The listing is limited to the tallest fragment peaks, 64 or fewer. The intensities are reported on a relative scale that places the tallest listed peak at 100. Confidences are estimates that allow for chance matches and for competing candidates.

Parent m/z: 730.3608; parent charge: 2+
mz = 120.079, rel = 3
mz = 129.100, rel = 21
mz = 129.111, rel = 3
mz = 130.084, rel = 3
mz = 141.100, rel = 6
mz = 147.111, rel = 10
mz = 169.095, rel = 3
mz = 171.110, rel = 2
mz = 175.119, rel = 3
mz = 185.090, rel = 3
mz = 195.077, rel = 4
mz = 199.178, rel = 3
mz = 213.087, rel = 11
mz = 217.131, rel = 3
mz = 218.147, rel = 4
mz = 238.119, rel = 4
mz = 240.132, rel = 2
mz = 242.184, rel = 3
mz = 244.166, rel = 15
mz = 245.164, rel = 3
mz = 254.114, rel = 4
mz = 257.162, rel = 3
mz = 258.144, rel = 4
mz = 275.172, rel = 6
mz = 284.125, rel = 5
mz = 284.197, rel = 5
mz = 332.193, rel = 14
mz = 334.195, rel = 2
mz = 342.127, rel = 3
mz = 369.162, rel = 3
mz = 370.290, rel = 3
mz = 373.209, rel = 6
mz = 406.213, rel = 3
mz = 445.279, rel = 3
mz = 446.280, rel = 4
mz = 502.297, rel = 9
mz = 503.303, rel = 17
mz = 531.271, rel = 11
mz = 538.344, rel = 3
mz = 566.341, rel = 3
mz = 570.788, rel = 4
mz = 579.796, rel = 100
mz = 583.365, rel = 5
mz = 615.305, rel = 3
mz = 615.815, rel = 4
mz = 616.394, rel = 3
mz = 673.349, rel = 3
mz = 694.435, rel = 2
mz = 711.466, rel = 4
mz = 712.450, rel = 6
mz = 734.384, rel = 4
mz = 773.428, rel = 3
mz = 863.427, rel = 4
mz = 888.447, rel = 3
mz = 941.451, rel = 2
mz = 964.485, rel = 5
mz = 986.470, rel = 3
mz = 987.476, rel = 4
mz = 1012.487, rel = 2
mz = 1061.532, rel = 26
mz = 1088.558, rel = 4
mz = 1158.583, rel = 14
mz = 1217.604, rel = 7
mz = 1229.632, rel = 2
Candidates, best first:
1) ETAPPTETNLGMAK: 95%
Share of listed intensity explained: 48%; Cleavages seen: 9 of 13; From protein: Microtubule-associated protein 4 (Map4, P27546); Species: Mus musculus; Residues the ladder does not order: E1-T2, T8-L10, G11-M12
Peak assignments:
mz,ion
147.11,y_1 +K
218.15,y_2 +A
406.21,y_4 +GM
734.38,y_7 +TNL
863.43,y_8 +E
964.49,y_9 +T
1061.53,y_10 +P
531.27,y_10(2+)
1158.58,y_11 +P
579.80,y_11(2+)
1229.63,y_12 +A
615.31,y_12(2+)
130.08,y_1-17
570.79,y_11-18(2+)
213.09,b_2-18
284.13,b_3-18

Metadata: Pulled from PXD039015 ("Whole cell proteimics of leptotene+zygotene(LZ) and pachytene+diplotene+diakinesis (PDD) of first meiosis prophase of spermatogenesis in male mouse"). Origin (species): Mus musculus. Proteins were cut into peptides with trypsin. Fragmentation by HCD; spectra measured on Q Exactive Plus.